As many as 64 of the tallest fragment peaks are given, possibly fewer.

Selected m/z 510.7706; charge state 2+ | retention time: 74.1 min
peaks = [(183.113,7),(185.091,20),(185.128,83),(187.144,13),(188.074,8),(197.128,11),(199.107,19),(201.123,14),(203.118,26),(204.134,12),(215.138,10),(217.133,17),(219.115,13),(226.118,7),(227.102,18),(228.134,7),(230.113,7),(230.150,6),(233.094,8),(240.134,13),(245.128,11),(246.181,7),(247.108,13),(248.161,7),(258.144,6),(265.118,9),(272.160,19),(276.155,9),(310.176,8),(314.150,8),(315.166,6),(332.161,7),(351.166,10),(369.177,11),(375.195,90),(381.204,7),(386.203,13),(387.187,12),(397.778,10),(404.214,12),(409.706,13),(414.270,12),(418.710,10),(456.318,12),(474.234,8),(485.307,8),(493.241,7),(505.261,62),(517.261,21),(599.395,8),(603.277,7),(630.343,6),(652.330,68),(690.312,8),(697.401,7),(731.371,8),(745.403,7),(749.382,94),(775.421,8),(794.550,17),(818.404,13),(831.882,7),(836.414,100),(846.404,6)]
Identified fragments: y2 (276.155) | y3 (404.214) | y4 (505.261) | y5 (652.330) | y6 (749.382) | y6²⁺ (375.195) | y7 (836.414) | y7²⁺ (418.710) | b2 (185.128) | b3 (272.160) | y2-H2O (258.144) | y3-H2O (386.203) | y3-NH3 (387.187) | y6-H2O (731.371) | y7-H2O (818.404) | y7-H2O²⁺ (409.706) | internal LS-H2O (183.113) | internal SP (185.091) | internal LS (201.123) | internal PF-CO (217.133) | internal TQ (230.113) | internal PF (245.128) | internal SPF-H2O (314.150) | internal SPF (332.161) | internal PFTQ (474.234) | internal PFTQE (603.277)
Putative IDs:
1. ALSPFTQEK (prob. 99%)
Molecular formula: C46H73N11O15
Cleavages seen: 6 of 8
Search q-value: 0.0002
Taxon: Chlorobaculum tepidum
Neutral mass: 1019.527 Da

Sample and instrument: Species of origin: Chlorobaculum tepidum TLS. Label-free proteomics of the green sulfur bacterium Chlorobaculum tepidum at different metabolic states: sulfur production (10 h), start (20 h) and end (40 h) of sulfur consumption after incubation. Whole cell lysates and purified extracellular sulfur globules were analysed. Recorded for this sample: material: whole cell lysate; time: 40 hours post incubation. Proteolytic enzyme: trypsin. The fragmentation method was HCD.